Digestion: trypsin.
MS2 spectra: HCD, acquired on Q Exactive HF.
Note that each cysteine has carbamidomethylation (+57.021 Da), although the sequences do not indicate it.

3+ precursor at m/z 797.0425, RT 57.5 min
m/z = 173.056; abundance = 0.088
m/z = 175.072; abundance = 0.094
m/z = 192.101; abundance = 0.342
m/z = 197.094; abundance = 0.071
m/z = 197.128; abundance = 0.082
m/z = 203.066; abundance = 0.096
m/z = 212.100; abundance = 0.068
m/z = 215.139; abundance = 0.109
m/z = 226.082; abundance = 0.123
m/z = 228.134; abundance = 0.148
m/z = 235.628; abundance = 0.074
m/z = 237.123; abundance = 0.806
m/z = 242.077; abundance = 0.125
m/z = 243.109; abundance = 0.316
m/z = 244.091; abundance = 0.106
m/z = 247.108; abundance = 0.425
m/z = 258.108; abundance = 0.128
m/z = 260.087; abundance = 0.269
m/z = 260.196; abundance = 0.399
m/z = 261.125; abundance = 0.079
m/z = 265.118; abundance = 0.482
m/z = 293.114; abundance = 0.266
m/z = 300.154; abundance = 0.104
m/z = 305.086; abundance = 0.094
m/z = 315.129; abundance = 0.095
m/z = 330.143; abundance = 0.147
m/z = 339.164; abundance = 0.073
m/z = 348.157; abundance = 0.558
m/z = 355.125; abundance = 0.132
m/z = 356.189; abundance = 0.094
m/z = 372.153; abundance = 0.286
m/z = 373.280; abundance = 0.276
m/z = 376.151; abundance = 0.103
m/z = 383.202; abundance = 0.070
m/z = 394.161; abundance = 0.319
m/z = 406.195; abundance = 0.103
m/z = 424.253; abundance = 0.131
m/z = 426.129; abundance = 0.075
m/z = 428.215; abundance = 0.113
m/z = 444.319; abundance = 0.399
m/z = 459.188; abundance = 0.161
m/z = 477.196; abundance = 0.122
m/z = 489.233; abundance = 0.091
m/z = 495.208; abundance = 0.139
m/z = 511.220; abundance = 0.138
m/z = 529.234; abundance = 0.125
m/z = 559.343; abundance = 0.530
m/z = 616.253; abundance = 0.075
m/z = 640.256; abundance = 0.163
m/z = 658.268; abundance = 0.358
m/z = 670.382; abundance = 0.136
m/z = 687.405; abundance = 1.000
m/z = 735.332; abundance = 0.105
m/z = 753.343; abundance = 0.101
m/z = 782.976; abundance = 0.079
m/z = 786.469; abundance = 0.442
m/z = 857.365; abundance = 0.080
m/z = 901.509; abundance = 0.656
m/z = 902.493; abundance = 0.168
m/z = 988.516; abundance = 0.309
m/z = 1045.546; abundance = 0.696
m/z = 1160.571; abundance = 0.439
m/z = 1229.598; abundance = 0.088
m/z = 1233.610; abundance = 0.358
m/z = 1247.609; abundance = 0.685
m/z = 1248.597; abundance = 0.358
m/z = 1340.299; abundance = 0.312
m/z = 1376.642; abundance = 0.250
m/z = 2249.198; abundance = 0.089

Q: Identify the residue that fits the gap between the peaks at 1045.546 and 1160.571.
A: The residue matching the gap of 115.025 is aspartate (D), residue mass 115.027.

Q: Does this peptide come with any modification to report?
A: None to report.

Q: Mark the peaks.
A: {"y6": 687.405, "a2": 237.123, "y10": 1045.546, "y12": 1247.609, "y8": 901.509, "b3-H2O": 348.157, "y5": 559.343, "b2": 265.118, "y7": 786.469, "y11": 1160.571, "b2-H2O": 247.108, "y2": 260.196, "y4": 444.319, "b5": 658.268, "int(TYE)": 394.161, "int(NQ)": 243.109, "y9": 988.516, "int(NQE)": 372.153, "y3": 373.280, "int(SDG)": 260.087, "int(YE)": 293.114, "y13": 1376.642, "b5-H2O": 640.256, "int(LN)": 228.134, "int(TTYE)": 495.208, "b4-H2O": 511.220, "y6-NH3": 670.382, "int(QE)": 258.108, "int(SDG-H2O)": 242.077, "b4": 529.234, "int(QDAL)": 428.215, "int(QD)": 244.091, "int(DAL)": 300.154, "int(TYE-H2O)": 376.151, "int(YEL)": 406.195, "b6-H2O": 753.343, "int(SD)": 203.066, "int(QDA)": 315.129, "int(SD-CO)": 175.072, "int(LNQ)": 356.189, "y12-H2O": 1229.598, "int(DG)": 173.056}

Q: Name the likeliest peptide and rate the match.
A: YTTYELNQESDGSDVQDALLK
Estimated probability: 99%

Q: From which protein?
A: Glutaredoxin domain-containing protein (SMACR_03922, A0A8S9A1F4), residues 130 to 150.

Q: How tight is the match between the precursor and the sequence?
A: The computed m/z is 797.0396; the error is therefore +3.7 ppm.

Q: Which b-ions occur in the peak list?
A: b2, b4 and b5.

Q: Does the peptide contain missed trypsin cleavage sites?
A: No missed sites.